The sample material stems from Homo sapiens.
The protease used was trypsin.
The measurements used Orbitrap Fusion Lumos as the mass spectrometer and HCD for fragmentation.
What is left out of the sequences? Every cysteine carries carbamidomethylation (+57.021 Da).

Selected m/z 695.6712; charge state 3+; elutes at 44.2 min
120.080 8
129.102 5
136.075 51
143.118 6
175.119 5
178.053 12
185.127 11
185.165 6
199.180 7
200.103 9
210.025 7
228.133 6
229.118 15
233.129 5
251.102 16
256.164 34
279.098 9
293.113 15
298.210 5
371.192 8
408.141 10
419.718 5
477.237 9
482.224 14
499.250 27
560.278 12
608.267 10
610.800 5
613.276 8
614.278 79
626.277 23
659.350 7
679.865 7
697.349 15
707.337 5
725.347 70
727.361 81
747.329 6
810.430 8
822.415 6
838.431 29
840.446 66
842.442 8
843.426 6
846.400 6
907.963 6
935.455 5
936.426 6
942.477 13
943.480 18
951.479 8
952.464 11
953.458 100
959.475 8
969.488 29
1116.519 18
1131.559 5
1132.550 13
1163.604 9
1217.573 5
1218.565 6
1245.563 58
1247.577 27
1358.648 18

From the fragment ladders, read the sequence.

With m/z 695.6712 and charge 3+, the precursor has a neutral mass of 2083.992 Da.

y ladder (C-terminus first), start = water + proton (19.018):
y1 185.127: +166.109 = R(+10.01)
y2 256.164: +71.037 = A
y3 371.192: +115.028 = D
y4 499.250: +128.058 = Q
y5 614.278: +115.028 = D
y6 727.361: +113.083 = L/I
y7 840.446: +113.085 = L/I
y8 969.488: +129.042 = E
y9 1132.550: +163.062 = Y
y10 1247.577: +115.027 = D
Intact peptide (MH+) less the final y ion: 837.42 = a stretch that the mass alone does not identify

Reading from the N-terminal end, the b series starts at a proton (1.007):
b ion 482.224: +481.217 = a stretch that the mass alone does not identify
b ion 626.277: +144.053 = possibly G + S (order not shown)
b ion 725.347: +99.070 = V
b ion 838.431: +113.084 = L/I
b ion 953.458: +115.027 = D
b ion 1116.519: +163.061 = Y
b ion 1245.563: +129.044 = E
b ion 1358.648: +113.085 = L/I

Result: (481.217 Da)(144.053 Da)VLDYELLDQDAR(+10), incomplete where a mass is shown. Each L may be isoleucine.

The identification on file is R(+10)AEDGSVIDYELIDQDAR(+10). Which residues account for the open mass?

Gap 481.217 -> R(+10)AED (481.216)
Gap 144.053 -> GS (144.053)
Whole peptide: calculated 2083.993 Da, measured 2083.992.

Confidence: 99%
Explained peaks: 185.127 y1, 256.164 y2, 371.192 y3, 499.250 y4, 614.278 y5, 727.361 y6, 840.446 y7, 969.488 y8, 1132.550 y9, 1247.577 y10, 482.224 b4, 626.277 b6, 725.347 b7, 838.431 b8, 419.718 b8(2+), 953.458 b9, 477.237 b9(2+), 1116.519 b10, 1245.563 b11, 1358.648 b12, 951.479 y8-H2O, 952.464 y8-NH3, 608.267 b6-H2O, 707.337 b7-H2O, 935.455 b9-H2O, 936.426 b9-NH3, 697.349 a7, 810.430 a8, 1217.573 a11, 229.118 int(ID), 251.102 int(DY-CO), 279.098 int(DY), 293.113 int(YE), 408.141 int(DYE), 136.075 imm. Y